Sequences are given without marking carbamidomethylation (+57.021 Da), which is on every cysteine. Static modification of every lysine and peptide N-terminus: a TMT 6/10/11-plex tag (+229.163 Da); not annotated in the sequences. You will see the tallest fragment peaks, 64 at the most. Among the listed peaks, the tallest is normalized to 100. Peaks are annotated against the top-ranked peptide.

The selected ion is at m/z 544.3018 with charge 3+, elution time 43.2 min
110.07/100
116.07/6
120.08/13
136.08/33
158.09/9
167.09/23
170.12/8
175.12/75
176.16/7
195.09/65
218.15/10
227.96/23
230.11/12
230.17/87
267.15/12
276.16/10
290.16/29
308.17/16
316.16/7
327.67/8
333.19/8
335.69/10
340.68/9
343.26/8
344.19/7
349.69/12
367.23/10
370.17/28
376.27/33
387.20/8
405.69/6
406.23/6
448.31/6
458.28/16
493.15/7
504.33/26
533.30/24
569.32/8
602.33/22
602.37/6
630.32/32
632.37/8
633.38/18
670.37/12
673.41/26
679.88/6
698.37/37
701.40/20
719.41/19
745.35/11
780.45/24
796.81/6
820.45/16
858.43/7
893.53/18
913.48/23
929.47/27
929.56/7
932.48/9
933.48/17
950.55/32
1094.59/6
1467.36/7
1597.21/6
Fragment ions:
175.12,y1 +R
333.19,y3 +GT
533.30,y5 +TV
267.15,y5++
632.37,y6 +V
719.41,y7 +S
820.45,y8 +T
367.23,b1 +H
569.32,b3 +TT
698.37,b4 +E
349.69,b4++
406.23,b5++ +I
158.09,y1-NH3
316.16,y3-NH3
276.16,b3-H2O++
340.68,b4-H2O++
670.37,a4
110.07,imm(H)
230.17,whole tag
Peptide matches:
1. HTTEITSVTVGTR - 0.99
Modified residues: only the fixed ones
Calculated monoisotopic mass: 1629.8889 Da
Intensity explained: 39%
Cleavages seen: 9 of 12
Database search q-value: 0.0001
Neutral mass: 1629.884 Da
Stretches of unproven order: T9-V10, G11-T12

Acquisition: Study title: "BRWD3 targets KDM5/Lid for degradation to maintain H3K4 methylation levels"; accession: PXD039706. The sample analysed here came from Drosophila melanogaster. Sample conditions: material: embryos; time: 18-24 h after egg laying; extract: anti-HA immunoprecipitation; mixed conditions: BRWD3-HA IP and Oregon-R control IP, 3 replicates each. The proteins had been digested by trypsin. The instrument was Orbitrap Fusion, and the fragmentation method was HCD.